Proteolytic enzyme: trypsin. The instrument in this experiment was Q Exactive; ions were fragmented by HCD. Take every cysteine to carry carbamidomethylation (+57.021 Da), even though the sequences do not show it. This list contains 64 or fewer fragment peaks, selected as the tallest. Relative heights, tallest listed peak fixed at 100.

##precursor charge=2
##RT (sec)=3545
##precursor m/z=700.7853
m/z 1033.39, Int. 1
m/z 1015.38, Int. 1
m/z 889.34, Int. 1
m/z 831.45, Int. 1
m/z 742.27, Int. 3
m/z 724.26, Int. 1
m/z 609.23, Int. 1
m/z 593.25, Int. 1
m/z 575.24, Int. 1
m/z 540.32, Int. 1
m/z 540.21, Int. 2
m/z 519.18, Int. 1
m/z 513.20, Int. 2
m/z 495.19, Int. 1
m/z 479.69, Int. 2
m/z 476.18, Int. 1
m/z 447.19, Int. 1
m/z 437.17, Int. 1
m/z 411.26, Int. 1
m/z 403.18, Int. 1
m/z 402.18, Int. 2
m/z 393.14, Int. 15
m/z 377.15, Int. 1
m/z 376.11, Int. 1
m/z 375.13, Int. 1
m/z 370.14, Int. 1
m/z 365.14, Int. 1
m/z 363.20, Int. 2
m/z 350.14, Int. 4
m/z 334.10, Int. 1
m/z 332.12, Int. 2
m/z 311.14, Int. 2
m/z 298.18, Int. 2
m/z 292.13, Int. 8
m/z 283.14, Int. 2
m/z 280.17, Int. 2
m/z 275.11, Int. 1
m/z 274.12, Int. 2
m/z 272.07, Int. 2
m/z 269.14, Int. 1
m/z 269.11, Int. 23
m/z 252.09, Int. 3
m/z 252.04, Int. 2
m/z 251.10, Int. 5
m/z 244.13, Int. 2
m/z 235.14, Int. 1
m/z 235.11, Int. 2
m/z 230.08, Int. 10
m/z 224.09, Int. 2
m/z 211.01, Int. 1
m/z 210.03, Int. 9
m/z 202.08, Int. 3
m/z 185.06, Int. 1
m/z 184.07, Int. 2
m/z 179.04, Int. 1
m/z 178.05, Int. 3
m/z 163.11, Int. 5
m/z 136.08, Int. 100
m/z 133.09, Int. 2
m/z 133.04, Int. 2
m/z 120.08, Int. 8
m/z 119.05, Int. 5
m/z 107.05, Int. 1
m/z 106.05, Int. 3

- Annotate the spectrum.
  106.05 y1 +S; 269.11 y2 +Y; 230.08 b2 +ND; 393.14 b3 +Y; 540.21 b4 +F; 742.27 b6 +SD; 889.34 b7 +F; 1033.39 b9 +SG; 251.10 y2-H2O; 375.13 b3-H2O; 376.11 b3-NH3; 609.23 b5-H2O; 724.26 b6-H2O; 1015.38 b9-H2O; 202.08 a2; 365.14 a3; 235.11 internal FS; 244.13 internal SGV; 283.14 internal YF-CO; 311.14 internal YF; 332.12 internal FSD-H2O; 350.14 internal FSD; 437.17 internal SDFS; 513.20 internal DYFS; 120.08 imm(F); 136.08 imm(Y)

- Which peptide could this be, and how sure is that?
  {"NDYFSDFSGVYS": "very strong, 99%"}

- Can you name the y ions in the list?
  y1 and y2.

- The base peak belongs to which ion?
  The peak at m/z 136.08 belongs to imm(Y), i.e. the immonium ion of tyrosine.

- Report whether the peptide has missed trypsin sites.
  The peptide contains none.